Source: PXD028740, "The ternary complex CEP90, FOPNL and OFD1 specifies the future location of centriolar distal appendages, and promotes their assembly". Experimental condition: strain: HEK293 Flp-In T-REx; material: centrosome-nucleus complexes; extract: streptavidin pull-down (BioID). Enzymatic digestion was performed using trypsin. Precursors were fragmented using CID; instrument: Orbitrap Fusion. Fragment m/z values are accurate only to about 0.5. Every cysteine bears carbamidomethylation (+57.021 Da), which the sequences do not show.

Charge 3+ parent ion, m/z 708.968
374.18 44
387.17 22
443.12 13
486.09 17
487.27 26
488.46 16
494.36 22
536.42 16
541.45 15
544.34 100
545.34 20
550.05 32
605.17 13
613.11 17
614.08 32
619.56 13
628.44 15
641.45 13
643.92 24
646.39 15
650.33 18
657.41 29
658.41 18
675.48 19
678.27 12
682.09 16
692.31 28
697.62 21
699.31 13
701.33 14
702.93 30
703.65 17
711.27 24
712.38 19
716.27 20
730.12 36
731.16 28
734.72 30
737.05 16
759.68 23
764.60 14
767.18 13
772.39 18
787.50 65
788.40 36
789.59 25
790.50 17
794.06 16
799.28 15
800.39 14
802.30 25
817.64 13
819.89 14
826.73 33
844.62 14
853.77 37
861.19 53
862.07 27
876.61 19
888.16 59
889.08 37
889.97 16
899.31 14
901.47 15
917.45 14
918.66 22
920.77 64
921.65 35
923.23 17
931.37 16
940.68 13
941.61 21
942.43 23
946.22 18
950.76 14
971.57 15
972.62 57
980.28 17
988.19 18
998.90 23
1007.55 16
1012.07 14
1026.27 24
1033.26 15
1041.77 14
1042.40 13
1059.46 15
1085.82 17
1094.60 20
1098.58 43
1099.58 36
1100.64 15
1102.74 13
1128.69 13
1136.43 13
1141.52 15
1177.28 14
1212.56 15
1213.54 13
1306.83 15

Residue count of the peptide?
19 residues long.

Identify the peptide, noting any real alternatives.
EDCFDGDHTFEDIGLAAGR
Conf.: almost certain
Alternative assignments: none

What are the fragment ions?
y4 = 374.18 | y5 = 487.27 | y6 = 544.34 | y6 13C = 545.34 | y12^2 = 643.92 | y7 = 657.41 | y13^2 = 701.33 | parent-18^3 = 702.93 | y14^2 = 730.12 | b12^2 = 734.72 | y8 = 772.39 | y15^2 = 787.50 | b14^2 = 819.89 | y16^2 = 861.19 | b15^2 = 876.61 | y9 = 901.47

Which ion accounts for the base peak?
The ion at m/z 544.34 is y6, corresponding to the last 6 residues (GLAAGR), charge 1+.

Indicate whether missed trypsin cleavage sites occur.
Count: 0.

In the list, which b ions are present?
b12, b14 and b15.

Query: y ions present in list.
y4, y5, y6, y7, y8, y9, y12, y13, y14, y15 and y16.